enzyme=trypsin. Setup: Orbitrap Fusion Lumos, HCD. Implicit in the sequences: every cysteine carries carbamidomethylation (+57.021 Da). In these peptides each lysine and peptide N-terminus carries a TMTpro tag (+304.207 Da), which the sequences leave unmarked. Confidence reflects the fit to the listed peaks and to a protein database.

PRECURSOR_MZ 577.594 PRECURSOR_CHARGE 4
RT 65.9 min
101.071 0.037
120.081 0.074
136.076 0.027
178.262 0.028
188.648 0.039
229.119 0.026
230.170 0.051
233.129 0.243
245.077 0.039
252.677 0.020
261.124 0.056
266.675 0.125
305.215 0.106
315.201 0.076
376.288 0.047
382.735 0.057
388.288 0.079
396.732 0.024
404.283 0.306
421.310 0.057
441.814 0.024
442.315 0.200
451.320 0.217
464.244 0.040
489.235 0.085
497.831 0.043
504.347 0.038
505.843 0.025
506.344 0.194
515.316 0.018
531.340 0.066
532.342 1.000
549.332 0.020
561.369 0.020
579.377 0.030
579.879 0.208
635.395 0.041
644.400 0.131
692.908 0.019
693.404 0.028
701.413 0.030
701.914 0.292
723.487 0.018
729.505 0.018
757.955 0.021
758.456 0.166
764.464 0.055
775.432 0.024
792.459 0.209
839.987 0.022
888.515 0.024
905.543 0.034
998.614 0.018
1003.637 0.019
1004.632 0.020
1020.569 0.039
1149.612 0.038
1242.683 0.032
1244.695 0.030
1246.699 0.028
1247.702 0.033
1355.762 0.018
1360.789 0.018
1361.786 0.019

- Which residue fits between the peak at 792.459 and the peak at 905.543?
  With a residue mass of 113.084, leucine or isoleucine (L/I) matches the gap of 113.084.

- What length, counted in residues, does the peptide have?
  It has 11 residues.

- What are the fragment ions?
  y1 at 451.320; y2(2+) at 442.315; y3(2+) at 506.344; y4(2+) at 579.879; y5(2+) at 644.400; y6(2+) at 701.914; y7(2+) at 758.456; y8(2+) at 839.987; y9(2+) at 888.515; b1 at 404.283; b2 at 532.342; b4 at 792.459; b5 at 905.543; b6 at 1020.569; b7 at 1149.612; y3-17(2+) at 497.831; y5-18(2+) at 635.395; y6-18(2+) at 692.908; y6-17(2+) at 693.404; b2-17 at 515.316; b4-17 at 775.432; a1 at 376.288; a2 at 504.347; a4 at 764.464; internal LD at 229.119; internal PY-28 at 233.129; internal DE at 245.077; internal PY at 261.124; internal PYLD at 489.235; internal QK at 561.369; Imm-Q at 101.071; Imm-F at 120.081; Imm-Y at 136.076; intact tag at 305.215

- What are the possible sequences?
  VQPYLDEFQKK
Confidence: high, 99%